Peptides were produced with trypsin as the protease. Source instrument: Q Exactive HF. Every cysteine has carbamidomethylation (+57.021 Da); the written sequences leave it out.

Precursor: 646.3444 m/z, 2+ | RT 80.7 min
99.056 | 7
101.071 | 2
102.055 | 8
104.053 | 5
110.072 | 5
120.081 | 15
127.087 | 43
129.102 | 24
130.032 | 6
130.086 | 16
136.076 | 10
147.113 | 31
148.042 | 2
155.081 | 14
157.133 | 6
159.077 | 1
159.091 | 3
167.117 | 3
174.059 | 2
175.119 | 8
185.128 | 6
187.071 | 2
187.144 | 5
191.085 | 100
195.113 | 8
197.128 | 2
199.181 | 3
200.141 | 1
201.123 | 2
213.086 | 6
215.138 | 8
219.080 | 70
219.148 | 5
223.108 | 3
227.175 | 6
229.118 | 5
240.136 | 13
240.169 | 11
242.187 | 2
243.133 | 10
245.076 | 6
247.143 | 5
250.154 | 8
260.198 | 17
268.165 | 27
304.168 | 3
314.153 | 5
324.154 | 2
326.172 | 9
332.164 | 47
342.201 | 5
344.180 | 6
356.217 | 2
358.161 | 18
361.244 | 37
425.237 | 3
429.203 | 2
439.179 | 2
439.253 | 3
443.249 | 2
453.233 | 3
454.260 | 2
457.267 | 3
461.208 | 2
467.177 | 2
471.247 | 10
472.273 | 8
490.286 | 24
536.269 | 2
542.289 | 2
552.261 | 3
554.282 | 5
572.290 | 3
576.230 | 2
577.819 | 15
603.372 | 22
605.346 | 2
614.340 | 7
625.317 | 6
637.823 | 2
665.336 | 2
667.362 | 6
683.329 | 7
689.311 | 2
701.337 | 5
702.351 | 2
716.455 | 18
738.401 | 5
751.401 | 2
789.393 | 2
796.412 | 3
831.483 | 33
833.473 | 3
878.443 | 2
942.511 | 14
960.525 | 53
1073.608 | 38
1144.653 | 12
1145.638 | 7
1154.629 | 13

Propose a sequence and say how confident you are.
M(+15.99)ALEDLLETLK
Certainty: 99%

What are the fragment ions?
a2: 191.085
b2: 219.080
y8: 960.525
b3: 332.164
y9: 1073.608
y3: 361.244
y7: 831.483
y1: 147.113
b3-CH4SO: 268.165
y4: 490.286
y1-H2O: 129.102
y5: 603.372
y6: 716.455
internal LED: 358.161
y2: 260.198
y1-NH3: 130.086
y8-H2O: 942.511
b2-CH4SO: 155.081
y10: 1144.653
internal LEDL: 471.247
internal LE: 243.133
internal LET-H2O: 326.172
y4-H2O: 472.273
imm(E): 102.055
internal TL: 215.138
b6-CH4SO: 625.317
internal LL: 227.175
internal ED: 245.076
internal LET: 344.180
internal AL: 185.128
internal AL-CO: 157.133
b3-H2O: 314.153
internal TL-CO: 187.144
internal DLL: 342.201
b7-CH4SO: 738.401
imm(M): 104.053
internal DL: 229.118
a3: 304.168
internal LLET: 457.267
internal LL-CO: 199.181
internal DL-CO: 201.123
b5: 576.230
internal TL-H2O: 197.128
y2-H2O: 242.187
b4: 461.208
b6: 689.311
internal LLE: 356.217

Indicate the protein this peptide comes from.
T-complex protein 1 subunit gamma (DPMN_107594, A0A9D4K767), residues 127 to 137 (other genes whose proteins hold it: 1).

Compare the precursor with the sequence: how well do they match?
We calculate m/z 646.3443, so the error is +0.1 ppm.